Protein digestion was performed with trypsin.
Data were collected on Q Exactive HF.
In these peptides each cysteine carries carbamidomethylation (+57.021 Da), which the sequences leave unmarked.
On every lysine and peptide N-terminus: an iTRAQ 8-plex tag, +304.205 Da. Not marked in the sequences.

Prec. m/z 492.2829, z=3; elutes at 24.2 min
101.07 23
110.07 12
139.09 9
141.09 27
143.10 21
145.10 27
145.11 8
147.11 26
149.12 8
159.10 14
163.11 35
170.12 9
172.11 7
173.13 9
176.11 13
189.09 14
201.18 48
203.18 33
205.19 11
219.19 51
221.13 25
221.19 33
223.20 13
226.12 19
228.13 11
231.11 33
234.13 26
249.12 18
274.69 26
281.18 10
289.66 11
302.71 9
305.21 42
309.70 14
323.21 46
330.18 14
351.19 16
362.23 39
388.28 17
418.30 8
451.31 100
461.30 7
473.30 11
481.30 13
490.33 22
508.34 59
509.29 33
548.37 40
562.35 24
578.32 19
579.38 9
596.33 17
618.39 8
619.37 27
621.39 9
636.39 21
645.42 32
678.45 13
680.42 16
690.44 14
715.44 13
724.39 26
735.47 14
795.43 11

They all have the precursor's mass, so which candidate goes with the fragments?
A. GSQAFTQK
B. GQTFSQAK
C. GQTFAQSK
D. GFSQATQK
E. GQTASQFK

The answer is GFSQATQK, option D. Per candidate, the matched b and y ions number 5 for A, 2 for B, 2 for C, 7 for D and 2 for E.

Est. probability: 99%
Peak identities:
101.07	Q immonium
305.21	whole tag
362.23	b1
451.31	y1
481.30	a2
509.29	b2
562.35	y2-NH3
578.32	b3-H2O
579.38	y2
596.33	b3
680.42	y3
724.39	b4
795.43	b5